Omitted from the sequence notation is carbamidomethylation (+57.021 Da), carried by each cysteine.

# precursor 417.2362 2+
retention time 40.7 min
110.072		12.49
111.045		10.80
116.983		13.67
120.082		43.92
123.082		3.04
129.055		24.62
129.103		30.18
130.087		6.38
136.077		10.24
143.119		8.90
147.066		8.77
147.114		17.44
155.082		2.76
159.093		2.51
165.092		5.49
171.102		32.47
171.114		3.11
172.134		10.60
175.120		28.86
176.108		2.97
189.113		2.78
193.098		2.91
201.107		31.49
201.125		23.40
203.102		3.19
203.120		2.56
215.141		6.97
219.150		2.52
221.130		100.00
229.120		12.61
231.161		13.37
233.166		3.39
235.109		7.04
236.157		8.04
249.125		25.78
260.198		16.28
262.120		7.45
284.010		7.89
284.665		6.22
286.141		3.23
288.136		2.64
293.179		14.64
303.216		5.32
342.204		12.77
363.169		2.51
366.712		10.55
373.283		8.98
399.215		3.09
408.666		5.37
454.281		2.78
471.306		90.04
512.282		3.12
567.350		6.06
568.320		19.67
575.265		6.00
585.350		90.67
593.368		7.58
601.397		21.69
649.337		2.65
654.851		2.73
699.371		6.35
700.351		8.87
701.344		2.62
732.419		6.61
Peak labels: y1 +R (175.120), y2 +K (303.216), y4 +PA (471.306), y4^2 (236.157), y5 +N (585.350), y5^2 (293.179), y6 +F (732.419), y6^2 (366.712), b2 +TF (249.125), b3 +N (363.169), y4-17 (454.281), y5-17 (568.320), y5-17^2 (284.665), a2 (221.130), int(FN) (262.120), immonium F (120.082)
Peptide call: TFNPAKR
How sure: fairly confident, 95%
Mods: none | Calculated monoisotopic mass: 832.4555 Da | Precursor mass error: +2.8 ppm | Measured neutral mass: 832.458 Da | Stretches of unproven order: P4-A5

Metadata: The sample comes from Homo sapiens. Fragmentation was carried out by HCD.